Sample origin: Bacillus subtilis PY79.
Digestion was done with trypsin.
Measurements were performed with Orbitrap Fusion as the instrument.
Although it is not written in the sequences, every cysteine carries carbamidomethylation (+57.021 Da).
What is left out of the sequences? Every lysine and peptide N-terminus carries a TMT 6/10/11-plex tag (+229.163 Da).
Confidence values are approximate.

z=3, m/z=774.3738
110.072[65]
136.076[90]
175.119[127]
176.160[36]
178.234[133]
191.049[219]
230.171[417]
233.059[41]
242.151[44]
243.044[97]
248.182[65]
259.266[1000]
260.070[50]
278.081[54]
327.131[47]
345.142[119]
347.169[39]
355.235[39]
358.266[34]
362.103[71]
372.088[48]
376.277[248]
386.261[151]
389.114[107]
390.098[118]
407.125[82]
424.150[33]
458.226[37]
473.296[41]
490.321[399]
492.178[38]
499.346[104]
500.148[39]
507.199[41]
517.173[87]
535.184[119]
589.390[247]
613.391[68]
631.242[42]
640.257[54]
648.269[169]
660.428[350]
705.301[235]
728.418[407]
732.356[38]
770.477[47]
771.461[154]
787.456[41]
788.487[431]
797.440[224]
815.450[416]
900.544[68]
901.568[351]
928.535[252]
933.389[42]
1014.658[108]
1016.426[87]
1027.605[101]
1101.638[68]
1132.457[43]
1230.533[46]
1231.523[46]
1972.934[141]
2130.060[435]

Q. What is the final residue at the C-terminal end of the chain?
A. That is arginine (R).

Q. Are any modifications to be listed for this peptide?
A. Yes. Present: oxidation on M11.

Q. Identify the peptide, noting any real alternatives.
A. GVLNDSIVVDM(ox)NNPTCGDR
ID confidence: 99%
Other candidates: none close

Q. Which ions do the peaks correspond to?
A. y1 175.119, cleaved tag 230.171, y3 347.169, a2 358.266, b2 386.261, b3 499.346, y4 507.199, b4 613.391, y6 705.301, b5 728.418, a6 787.456, b6-H2O 797.440, b6 815.450, a7 900.544, b7 928.535, y8 933.389, y9-CH4SO 1016.426, b8 1027.605

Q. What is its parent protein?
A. Zinc-dependent sulfurtransferase SufU (sufU, O32163), residues 26 to 44.

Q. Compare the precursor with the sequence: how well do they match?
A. The calculated value is m/z 774.3736, and the resulting error is +0.2 ppm.

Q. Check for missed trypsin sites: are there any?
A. None.